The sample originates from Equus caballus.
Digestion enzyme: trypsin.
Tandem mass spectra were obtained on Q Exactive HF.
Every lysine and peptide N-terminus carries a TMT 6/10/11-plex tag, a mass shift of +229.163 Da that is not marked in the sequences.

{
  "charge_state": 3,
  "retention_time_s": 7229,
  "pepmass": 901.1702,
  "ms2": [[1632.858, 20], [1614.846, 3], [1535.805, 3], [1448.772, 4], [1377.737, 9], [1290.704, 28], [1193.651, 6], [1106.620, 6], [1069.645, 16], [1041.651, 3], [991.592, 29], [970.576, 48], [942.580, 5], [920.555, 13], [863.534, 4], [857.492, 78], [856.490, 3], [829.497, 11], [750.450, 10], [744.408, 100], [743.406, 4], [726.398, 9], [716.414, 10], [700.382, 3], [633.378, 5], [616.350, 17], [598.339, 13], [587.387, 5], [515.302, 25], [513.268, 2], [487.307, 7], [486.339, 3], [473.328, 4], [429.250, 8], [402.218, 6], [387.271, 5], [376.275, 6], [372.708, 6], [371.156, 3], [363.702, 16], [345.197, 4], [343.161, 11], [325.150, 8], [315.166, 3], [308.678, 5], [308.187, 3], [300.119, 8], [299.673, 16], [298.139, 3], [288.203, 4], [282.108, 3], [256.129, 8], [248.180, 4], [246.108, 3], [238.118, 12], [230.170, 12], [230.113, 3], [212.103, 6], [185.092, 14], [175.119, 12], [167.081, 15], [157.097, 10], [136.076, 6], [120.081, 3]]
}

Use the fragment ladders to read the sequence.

The 3+ precursor at m/z 901.1702 corresponds to a neutral mass of 2700.489 Da.

y ions: C-terminus first, starting mass water plus a proton (19.018):
y1 175.119: +156.101 = R
y2 288.203: +113.084 = L/I
y3 387.271: +99.068 = V
y4 486.339: +99.068 = V
y5 587.387: +101.048 = T
y6 750.450: +163.063 = Y
y7 863.534: +113.084 = L/I
y8 920.555: +57.021 = G
y9 991.592: +71.037 = A
y10 1106.620: +115.028 = D
y11 1193.651: +87.031 = S
y12 1290.704: +97.053 = P
y13 1377.737: +87.033 = S
y14 1448.772: +71.035 = A
y15 1535.805: +87.033 = S
y16 1632.858: +97.053 = P
Remainder from the last y ion to MH+: 1068.64 = an unread stretch

The b series is read from the N-terminus and starts from a proton (1.007):
b1 345.197: +344.190 = D with the terminal +229.16
b2 402.218: +57.021 = G
b3 515.302: +113.084 = L/I
b4 616.350: +101.048 = T
b5 744.408: +128.058 = Q
b6 857.492: +113.084 = L/I
b7 970.576: +113.084 = L/I
b8 1069.645: +99.069 = V

The peptide assignment is DGLTQLLVPSASPSDAGLYTVVLR, for which the calculated mass is 2700.490 Da. Caveat: nothing in these steps tells L from I.

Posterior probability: 0.99
Fragment matches:
* 136.076 = Y immonium
* 157.097 = internal PS-CO
* 167.081 = internal PS-H2O
* 175.119 = y1
* 185.092 = internal PS
* 212.103 = internal TQ-H2O
* 230.113 = internal TQ
* 230.170 = whole tag
* 238.118 = internal PSA-H2O
* 246.108 = internal SAS
* 256.129 = internal PSA
* 282.108 = internal PSD-H2O
* 288.203 = y2
* 300.119 = internal PSD
* 343.161 = internal PSAS
* 345.197 = b1
* 371.156 = internal PSDA
* 387.271 = y3
* 402.218 = b2
* 486.339 = y4
* 487.307 = a3
* 515.302 = b3
* 587.387 = y5
* 598.339 = b4-H2O
* 616.350 = b4
* 716.414 = a5
* 726.398 = b5-H2O
* 744.408 = b5
* 750.450 = y6
* 829.497 = a6
* 857.492 = b6
* 863.534 = y7
* 920.555 = y8
* 942.580 = a7
* 970.576 = b7
* 991.592 = y9
* 1041.651 = a8
* 1069.645 = b8
* 1106.620 = y10
* 1193.651 = y11
* 1290.704 = y12
* 1377.737 = y13
* 1448.772 = y14
* 1535.805 = y15
* 1614.846 = y16-H2O
* 1632.858 = y16